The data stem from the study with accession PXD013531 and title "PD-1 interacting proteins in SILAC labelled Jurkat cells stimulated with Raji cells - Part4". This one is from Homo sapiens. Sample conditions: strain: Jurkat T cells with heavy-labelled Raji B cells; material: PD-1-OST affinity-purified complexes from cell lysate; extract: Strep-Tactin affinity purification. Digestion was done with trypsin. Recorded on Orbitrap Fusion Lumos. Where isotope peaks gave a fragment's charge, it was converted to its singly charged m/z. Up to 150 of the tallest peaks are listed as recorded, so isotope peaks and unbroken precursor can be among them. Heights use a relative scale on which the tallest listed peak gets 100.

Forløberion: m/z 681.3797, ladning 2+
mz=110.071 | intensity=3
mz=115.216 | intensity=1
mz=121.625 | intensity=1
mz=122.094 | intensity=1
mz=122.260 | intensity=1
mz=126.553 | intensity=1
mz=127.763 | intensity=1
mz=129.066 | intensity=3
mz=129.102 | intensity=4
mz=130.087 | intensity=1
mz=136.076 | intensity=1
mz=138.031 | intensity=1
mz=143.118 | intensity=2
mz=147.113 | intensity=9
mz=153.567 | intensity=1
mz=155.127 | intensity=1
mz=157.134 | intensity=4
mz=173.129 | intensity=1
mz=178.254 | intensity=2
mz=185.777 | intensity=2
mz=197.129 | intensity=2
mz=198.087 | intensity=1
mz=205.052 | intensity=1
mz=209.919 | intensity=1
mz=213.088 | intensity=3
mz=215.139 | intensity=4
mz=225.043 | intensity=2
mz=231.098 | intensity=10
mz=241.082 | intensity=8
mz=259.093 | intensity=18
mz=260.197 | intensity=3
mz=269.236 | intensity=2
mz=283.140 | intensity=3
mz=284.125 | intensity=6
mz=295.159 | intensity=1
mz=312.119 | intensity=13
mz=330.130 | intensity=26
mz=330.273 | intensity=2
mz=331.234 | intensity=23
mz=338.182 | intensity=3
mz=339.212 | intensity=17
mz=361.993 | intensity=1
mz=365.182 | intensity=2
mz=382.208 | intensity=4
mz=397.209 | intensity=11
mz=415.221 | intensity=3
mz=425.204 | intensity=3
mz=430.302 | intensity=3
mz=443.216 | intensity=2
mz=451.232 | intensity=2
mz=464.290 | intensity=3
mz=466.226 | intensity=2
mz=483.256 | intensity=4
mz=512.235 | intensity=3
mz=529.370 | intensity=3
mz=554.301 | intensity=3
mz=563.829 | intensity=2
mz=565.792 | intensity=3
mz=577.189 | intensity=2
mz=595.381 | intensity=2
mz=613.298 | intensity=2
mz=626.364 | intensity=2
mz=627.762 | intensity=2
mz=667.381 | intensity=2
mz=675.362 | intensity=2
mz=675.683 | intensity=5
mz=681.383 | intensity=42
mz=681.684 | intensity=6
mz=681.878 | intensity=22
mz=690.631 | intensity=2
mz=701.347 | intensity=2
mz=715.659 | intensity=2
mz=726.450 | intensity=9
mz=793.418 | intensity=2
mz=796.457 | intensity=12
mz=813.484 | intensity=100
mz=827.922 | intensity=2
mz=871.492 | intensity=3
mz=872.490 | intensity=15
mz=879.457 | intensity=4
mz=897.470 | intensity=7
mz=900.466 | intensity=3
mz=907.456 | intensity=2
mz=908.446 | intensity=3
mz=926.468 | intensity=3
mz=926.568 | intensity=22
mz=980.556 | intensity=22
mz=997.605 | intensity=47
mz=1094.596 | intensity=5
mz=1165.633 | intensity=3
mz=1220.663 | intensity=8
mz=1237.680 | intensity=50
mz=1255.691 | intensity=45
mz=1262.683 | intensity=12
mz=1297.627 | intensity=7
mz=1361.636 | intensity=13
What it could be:
#1 VPANPASVSTVPSK(+8) - 0.70
Observed mass: 1360.745 Da
Fragment assignments:
y1 155.127
y3 339.212
y6 626.364
y10 980.556
y11 1094.596
y12 1165.633
y13 1262.683
b2 197.129
b4 382.208
b4-NH3 365.182
b10-NH3 907.456
prec++ 681.383
prec++ M+1 681.878